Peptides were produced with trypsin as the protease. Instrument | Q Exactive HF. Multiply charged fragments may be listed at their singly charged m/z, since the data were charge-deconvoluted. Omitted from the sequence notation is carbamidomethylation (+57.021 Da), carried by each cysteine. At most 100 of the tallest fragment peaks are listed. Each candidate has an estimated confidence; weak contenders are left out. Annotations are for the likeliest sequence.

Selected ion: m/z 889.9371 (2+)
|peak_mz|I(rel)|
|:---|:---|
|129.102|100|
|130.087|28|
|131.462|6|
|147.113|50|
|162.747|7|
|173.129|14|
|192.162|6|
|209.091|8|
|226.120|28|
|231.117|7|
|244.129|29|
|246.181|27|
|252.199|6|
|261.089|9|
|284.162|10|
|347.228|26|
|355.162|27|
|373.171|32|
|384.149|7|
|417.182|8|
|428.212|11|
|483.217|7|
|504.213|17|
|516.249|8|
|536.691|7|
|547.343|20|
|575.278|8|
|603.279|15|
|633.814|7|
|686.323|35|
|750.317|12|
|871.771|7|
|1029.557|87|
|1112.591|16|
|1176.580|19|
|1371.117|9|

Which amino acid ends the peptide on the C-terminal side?
It is lysine (K).

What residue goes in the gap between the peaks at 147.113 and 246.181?
The distance between the peaks is 99.068, which fits the residue mass of valine (V), 99.068.

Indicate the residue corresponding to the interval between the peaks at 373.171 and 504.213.
Subtraction gives 131.042, which matches the residue mass of methionine (M) (131.040).

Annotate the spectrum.
147.113: y1 +K, 246.181: y2 +V, 347.228: y3 +T, 547.343: y5 +SI, 1029.557: y10, 1176.580: y11 +M[Oxidation], 244.129: b2 +DK, 373.171: b3 +E, 504.213: b4 +M, 603.279: b5 +V, 750.317: b6 +M[Oxidation], 129.102: y1-H2O, 130.087: y1-NH3, 1112.591: y11-CH4SO, 226.120: b2-H2O, 355.162: b3-H2O, 231.117: internal MV, 261.089: internal EM, 384.149: internal PGDN, 483.217: internal PGDNV

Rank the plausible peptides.
1. DKEMVM[Oxidation]PGDNVSITVK: confident

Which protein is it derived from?
Elongation factor Tu (tuf1, Q0K5Z9), residues 349 to 364.

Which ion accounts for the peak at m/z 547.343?
The signal at m/z 547.343 is annotated y5: the last 5 residues (SITVK), charge 1+.

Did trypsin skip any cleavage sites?
After K2; 1 in total.